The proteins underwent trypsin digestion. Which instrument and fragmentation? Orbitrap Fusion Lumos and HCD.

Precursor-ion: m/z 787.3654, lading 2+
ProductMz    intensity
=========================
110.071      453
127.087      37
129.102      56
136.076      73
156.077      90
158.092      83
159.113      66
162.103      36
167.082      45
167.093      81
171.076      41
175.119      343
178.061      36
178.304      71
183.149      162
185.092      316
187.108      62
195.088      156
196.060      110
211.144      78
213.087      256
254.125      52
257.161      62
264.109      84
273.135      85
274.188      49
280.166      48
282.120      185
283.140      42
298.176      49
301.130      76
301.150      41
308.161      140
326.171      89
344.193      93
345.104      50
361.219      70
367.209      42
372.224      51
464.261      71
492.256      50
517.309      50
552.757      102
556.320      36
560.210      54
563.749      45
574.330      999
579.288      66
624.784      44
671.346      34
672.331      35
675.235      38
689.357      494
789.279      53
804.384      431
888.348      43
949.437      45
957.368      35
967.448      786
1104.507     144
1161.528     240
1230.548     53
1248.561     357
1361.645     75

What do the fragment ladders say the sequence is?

Taking the precursor at m/z 787.3654 with its charge of 2+, we get a neutral mass of 1572.716 Da.

y-ion series, C-terminus onward, starting at 19.018 (water plus a proton):
y1 175.119: +156.101 = R
y2 274.188: +99.069 = V
y3 361.219: +87.031 = S
y 517.309: +156.090 = a gap, perhaps R, or G + V
y 574.330: +57.021 = G
y 689.357: +115.027 = D
y 804.384: +115.027 = D
y 967.448: +163.064 = Y
y 1104.507: +137.059 = H
y 1161.528: +57.021 = G
y 1248.561: +87.033 = S
y 1361.645: +113.084 = L/I
End of the y ladder to MH+: 212.08 = a gap, perhaps D + P

Reading the b ions from the N-terminus, with a proton (1.007) as the start:
b2 213.087: +212.080 = a gap, perhaps D + P
b3 326.171: +113.084 = L/I

So far the sequence reads [gap 212.080]LSGHYDDG[gap 156.090]SVR, with masses in place of the unread parts. Mass does not tell L from I, so L stands for either.

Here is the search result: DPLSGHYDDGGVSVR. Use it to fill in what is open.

The gap of 212.080 is DP, calculated 212.080.
The gap of 156.090 is GV, calculated 156.090.
Total: 1572.717 Da calculated, 1572.716 Da from the precursor.

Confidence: almost certain
Ion assignments:
574.33  y6
967.45  y9
689.36  y7
110.07  H immonium
804.38  y8
1248.56  y12
175.12  y1
185.09  a2
213.09  b2
1161.53  y11
282.12  internal-SGH
183.15  internal-PL-CO
195.09  internal-GH
1104.51  y10
308.16  b3-H2O
552.76  y10(2+)
344.19  y3-NH3
326.17  b3
273.14  internal-HY-CO
264.11  internal-SGH-H2O
158.09  y1-NH3
167.09  internal-GH-CO
211.14  internal-PL
301.13  internal-HY
1361.65  y13
136.08  Y immonium
361.22  y3
159.11  internal-VS-CO
257.16  y2-NH3
187.11  internal-VS
1230.55  y12-H2O
492.26  internal-PLSGH
345.10  internal-DDGG
517.31  y5
274.19  y2
298.18  a3
949.44  y9-H2O
624.78  y12(2+)
301.15  internal-GGVS
556.32  y6-H2O
672.33  y7-NH3
671.35  y7-H2O